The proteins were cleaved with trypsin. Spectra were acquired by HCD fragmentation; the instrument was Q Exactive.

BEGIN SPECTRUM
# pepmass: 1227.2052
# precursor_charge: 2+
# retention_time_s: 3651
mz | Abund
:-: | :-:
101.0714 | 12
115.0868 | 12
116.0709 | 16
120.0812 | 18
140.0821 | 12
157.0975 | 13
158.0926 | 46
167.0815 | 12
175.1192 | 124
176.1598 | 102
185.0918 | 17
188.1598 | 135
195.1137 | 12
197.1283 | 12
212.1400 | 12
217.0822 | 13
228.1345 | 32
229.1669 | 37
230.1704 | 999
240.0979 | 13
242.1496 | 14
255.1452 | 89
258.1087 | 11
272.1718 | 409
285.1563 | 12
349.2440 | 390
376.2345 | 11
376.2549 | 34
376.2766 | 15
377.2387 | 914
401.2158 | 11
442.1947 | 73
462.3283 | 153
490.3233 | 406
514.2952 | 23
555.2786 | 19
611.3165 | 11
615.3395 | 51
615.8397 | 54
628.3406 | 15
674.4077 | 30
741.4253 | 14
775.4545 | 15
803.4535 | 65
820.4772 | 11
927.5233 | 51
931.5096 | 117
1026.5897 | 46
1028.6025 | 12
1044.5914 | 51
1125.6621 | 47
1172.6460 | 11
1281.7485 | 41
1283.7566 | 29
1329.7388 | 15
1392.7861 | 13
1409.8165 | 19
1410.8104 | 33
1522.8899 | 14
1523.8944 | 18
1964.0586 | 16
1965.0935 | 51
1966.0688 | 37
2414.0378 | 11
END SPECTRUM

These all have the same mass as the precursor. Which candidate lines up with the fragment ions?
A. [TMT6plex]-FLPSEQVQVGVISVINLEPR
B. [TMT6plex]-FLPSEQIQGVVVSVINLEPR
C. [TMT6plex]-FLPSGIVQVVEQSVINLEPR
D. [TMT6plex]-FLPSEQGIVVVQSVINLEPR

[TMT6plex]-FLPSEQIQGVVVSVINLEPR, choice B.

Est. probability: 99%
Explained peaks:
101.0714 immonium Q
120.0812 immonium F
157.0975 int. GV
158.0926 y1-NH3
167.0815 int. PS-H2O
175.1192 y1
185.0918 int. PS
217.0822 int. SE
228.1345 int. IN
230.1704 whole tag
240.0979 int. EQ-H2O
242.1496 int. QI
255.1452 y2-NH3
258.1087 int. EQ
272.1718 y2
285.1563 int. QGV
349.2440 a1
377.2387 b1
401.2158 y3
442.1947 int. PSEQ
462.3283 a2
490.3233 b2
514.2952 y4
555.2786 int. PSEQI
611.3165 y5-NH3
628.3406 y5
674.4077 b4
741.4253 y6
775.4545 a5
803.4535 b5
927.5233 y8
931.5096 b6
1026.5897 y9
1044.5914 b7
1125.6621 y10
1172.6460 b8
1281.7485 y12
1392.7861 y13-NH3
1409.8165 y13
1522.8899 y14
1523.8944 y14 M+1
1964.0586 y18